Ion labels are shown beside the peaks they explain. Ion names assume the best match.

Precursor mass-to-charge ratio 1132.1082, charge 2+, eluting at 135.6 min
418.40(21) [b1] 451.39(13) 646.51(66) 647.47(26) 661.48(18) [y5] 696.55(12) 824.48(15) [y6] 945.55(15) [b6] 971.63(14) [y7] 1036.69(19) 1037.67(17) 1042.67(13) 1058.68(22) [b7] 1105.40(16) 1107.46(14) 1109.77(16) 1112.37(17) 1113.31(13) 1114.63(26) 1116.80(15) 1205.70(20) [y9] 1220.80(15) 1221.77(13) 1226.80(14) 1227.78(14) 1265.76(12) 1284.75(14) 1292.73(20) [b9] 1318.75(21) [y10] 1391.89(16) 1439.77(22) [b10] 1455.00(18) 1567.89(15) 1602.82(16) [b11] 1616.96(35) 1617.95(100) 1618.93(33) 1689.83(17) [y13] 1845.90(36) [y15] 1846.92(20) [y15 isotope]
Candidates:
1. (+304.21)-IGVNQELAYFYPELFR (fairly confident, 90%)
PTMs: a TMTpro tag on the N-terminus
Elemental formula: C102[13C]7H160N22[15N]2O28
Matched intensity: 32%
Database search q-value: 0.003
Source protein: Alpha-S1-casein (CSN1S1, P02662)
Protein's organism: Bos taurus
Specificity: one end was not made by the enzyme
Residues the ladder does not order: G2-V3, N4-E6, A8-Y9, P12-R16

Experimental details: The sample was sourced from Homo sapiens. Conditions of this sample: strain: HEK293T; material: cultured cells; extract: AHA-labelled newly synthesized proteins, streptavidin enrichment. Proteins were cut into peptides with trypsin. The spectra come from Orbitrap Fusion Lumos, and fragmentation was by CID. Fragment m/z values are accurate only to about 0.5.